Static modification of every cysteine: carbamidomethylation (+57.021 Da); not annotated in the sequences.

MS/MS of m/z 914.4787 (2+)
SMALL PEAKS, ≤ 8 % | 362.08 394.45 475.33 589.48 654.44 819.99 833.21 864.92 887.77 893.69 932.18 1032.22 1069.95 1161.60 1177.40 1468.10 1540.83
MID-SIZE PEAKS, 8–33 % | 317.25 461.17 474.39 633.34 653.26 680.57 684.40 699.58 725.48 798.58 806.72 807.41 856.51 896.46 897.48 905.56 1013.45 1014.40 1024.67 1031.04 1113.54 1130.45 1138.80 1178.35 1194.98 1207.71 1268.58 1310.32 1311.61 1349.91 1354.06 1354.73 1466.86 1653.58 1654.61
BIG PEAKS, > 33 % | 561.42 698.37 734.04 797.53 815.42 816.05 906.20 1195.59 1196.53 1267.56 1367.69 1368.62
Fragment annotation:
ion	m/z
b3+	362.08
b4+	461.17
y3+	474.39
y4+	561.42
y10-H2O++	589.48
b6+	633.34
y12++	684.40
y5+	698.37
y13++	734.04
y6+	797.53
y6+ isotope	798.58
y14++	815.42
y15++	864.92
y7-NH3+	893.69
p-H2O++	905.56
b10-H2O+	1013.45
b10-NH3+	1014.40
y8+	1024.67
b11-NH3+	1113.54
b11+	1130.45
y9+	1138.80
y10+	1195.59
y10+ isotope	1196.53
b12+	1267.56
b12+ isotope	1268.58
b13+	1354.73
y12+	1367.69
y12+ isotope	1368.62
y13+	1466.86
b14+	1540.83
Call: VVYVGDGNNIVHSWLR 0.99
Chemical formula: C83H126N24O23 | Monoisotopic mass: 1826.9428 Da | Matched intensity: 66% | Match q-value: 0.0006 | Precursor neutral mass: 1826.943 Da

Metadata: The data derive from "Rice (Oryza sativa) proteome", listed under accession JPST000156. The sample was sourced from Oryza sativa. Conditions of this sample: material: undifferentiated cultured cells; extract: tryptic digest; fraction: IEF fraction 4. The digest was prepared with trypsin. The spectra were recorded on LTQ Orbitrap. Fragment m/z values are accurate only to about 0.5.